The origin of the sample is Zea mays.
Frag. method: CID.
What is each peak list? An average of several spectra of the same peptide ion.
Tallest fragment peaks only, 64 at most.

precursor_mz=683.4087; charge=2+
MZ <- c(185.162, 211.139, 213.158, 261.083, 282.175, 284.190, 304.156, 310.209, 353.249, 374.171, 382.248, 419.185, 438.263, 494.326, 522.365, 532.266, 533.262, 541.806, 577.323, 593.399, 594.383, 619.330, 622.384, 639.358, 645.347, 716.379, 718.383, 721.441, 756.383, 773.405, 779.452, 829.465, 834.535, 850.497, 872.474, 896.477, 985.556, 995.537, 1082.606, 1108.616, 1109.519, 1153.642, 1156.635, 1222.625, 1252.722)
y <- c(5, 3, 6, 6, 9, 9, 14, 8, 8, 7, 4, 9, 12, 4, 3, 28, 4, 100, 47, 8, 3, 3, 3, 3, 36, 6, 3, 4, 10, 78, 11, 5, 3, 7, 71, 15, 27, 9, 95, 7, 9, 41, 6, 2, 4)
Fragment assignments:
185.162	a(2)
211.139	int(PL)
213.158	b(2)
282.175	int(APL)
284.190	b(3)
304.156	y(2)
310.209	int(PLV)
419.185	y(3)
438.263	int(PLVQ)
494.326	b(5)
532.266	y(4)
533.262	y(4) iso1
541.806	y(9) 2+
577.323	y(10) 2+
593.399	b(6)
645.347	y(5)
721.441	b(7)
756.383	y(6)-NH3
773.405	y(6)
834.535	b(8)
872.474	y(7)
985.556	y(8)
1082.606	y(9)
1153.642	y(10)
1252.722	y(11)
Proposed sequence: IVAPLVQLLDER
Estimated confidence: 99%
Modifications: none
Formula: C62H108N16O18
Theoretical neutral mass: 1364.8028 Da
Intensity explained: 84%
Residues the ladder does not order: E11-R12